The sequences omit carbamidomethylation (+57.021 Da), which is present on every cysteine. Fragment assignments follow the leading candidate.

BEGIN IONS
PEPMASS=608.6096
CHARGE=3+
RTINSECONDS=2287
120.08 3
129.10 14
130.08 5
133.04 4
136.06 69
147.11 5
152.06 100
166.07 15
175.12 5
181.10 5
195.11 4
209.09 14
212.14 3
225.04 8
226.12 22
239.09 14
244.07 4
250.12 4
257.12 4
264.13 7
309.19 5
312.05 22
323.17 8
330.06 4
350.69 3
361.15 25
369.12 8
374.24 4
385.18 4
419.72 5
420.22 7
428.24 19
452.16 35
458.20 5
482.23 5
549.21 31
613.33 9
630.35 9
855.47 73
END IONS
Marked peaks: [(147.11, "y1"), (374.24, "y3"), (630.35, "y5"), (855.47, "y7"), (428.24, "y7²⁺"), (209.09, "b2"), (369.12, "b3"), (129.10, "y1-H2O"), (130.08, "y1-NH3"), (613.33, "y5-NH3"), (419.72, "y7-NH3²⁺"), (452.16, "b4-H3PO4"), (549.21, "b5-H3PO4"), (181.10, "a2"), (323.17, "int PPQ"), (385.18, "int QQQ"), (420.22, "int PPPQ"), (482.23, "int QPQQ"), (133.04, "imm C(cam)")]
Possible sequences:
- (pyro)-QPCT(ph)PPPQPQQQQVK: 99%
Theoretical neutral mass: 1822.8073 Da
Backbone bonds with an ion: 6 of 14
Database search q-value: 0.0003
From protein: Cornifin-A (SPRR1A, P35321)
Residues: 8-22
Taxon: Homo sapiens
Measured neutral mass: 1822.807 Da
Order not fixed by the main ion series: Q1-P2, T4-Q8, P9-Q10, Q13-V14

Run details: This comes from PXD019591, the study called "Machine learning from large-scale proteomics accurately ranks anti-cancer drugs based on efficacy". Origin (species): Homo sapiens. Conditions of this sample: material: cancer cell line. Cleavage enzyme: trypsin. Recorded on Q Exactive Plus.